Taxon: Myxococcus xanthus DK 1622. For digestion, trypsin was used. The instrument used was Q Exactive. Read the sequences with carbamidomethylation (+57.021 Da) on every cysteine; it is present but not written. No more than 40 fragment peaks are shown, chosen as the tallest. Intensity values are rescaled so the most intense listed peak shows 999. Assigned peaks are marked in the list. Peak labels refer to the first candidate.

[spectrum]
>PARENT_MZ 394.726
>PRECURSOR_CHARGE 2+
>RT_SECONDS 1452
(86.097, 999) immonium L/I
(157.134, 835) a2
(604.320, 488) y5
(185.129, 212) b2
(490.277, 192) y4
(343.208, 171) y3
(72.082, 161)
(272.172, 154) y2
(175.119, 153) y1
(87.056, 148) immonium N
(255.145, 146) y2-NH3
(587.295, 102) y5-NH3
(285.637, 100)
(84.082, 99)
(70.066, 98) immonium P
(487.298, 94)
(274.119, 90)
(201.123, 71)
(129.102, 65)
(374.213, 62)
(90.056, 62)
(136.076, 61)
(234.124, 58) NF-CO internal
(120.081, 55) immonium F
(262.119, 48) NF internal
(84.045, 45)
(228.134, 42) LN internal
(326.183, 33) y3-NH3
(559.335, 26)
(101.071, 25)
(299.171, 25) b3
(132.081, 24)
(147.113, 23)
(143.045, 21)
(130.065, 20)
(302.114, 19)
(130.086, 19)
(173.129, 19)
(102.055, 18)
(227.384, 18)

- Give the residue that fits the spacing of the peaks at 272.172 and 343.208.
  The gap comes to 71.036. The residue that fits is alanine (A), residue mass 71.037.

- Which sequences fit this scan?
  ALNFAPR
Estimated probability: 0.99